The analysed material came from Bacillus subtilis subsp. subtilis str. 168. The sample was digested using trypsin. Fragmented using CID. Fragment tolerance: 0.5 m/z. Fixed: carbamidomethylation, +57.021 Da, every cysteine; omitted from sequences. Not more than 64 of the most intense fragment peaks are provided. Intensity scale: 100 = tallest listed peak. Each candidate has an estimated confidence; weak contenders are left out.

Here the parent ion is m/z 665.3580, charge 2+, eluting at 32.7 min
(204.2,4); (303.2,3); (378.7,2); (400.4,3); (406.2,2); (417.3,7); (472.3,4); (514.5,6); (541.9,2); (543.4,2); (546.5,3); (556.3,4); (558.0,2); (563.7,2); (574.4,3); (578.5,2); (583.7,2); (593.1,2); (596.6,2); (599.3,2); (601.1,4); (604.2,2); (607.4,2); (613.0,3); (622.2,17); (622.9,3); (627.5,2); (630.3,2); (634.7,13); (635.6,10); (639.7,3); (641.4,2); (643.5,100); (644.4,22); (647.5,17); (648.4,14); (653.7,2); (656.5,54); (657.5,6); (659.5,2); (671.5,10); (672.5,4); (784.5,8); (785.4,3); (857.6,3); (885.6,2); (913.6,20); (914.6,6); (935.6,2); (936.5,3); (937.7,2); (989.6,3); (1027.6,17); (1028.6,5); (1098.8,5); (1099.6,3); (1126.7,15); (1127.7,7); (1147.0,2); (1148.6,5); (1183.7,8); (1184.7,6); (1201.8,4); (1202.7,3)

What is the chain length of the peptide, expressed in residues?
12 amino acid residues.

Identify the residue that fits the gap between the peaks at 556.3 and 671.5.
Subtraction gives 115.2, which matches the residue mass of aspartate (D) (115.0).

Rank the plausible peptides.
#1 AIRTNDIENVGK | 99%

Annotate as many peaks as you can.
{"204.2": "y2", "303.2": "y3", "417.3": "y4", "546.5": "y5", "989.6": "y9", "556.3": "b5", "671.5": "b6", "784.5": "b7", "913.6": "b8", "1027.6": "b9", "1126.7": "b10", "1183.7": "b11", "400.4": "y4-NH3", "641.4": "y6-H2O", "1098.8": "a10", "656.5": "precursor-H2O++", "672.5": "b6 M+1", "785.4": "b7 M+1", "914.6": "b8 M+1", "1028.6": "b9 M+1", "1184.7": "b11 M+1"}

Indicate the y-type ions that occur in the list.
y2, y3, y4, y5 and y9.

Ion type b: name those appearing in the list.
b5, b6, b7, b8, b9, b10 and b11.